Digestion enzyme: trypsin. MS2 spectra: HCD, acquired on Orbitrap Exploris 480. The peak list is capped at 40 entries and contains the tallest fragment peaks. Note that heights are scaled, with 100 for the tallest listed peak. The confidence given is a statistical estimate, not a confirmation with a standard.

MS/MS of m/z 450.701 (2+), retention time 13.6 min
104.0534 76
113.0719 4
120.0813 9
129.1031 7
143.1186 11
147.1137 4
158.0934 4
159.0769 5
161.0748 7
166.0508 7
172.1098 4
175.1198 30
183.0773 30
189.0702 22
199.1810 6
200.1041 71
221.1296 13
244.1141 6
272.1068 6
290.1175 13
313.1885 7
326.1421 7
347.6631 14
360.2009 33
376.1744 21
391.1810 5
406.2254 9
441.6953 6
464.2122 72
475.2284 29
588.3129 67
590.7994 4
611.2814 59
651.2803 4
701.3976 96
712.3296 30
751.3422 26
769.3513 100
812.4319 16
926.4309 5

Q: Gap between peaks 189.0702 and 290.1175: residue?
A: The gap is 101.0473, which matches threonine (T), residue mass 101.0477.

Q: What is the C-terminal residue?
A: Arginine, written R.

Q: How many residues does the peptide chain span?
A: Residues: 8.

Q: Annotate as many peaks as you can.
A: 175.12 is y1; 464.21 is y4; 611.28 is y5; 712.33 is y6; 769.35 is y7; 189.07 is b2; 290.12 is b3; 158.09 is y1-NH3; 347.66 is y6-H2O 2+; 751.34 is y7-H2O; 376.17 is y7-H2O 2+; 272.11 is b3-H2O; 161.07 is a2; 441.70 is parent-H2O 2+; 159.08 is internal GT; 104.05 is Imm-M; 120.08 is Imm-F

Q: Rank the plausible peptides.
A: MGTFSSDR
Reliability: 0.99

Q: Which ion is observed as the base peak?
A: mz=769.3513; ion=y7; description=the last 7 residues (GTFSSDR), charge 1+

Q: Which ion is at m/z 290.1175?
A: The ion b3 accounts for m/z 290.1175: the first 3 residues (MGT), charge 1+.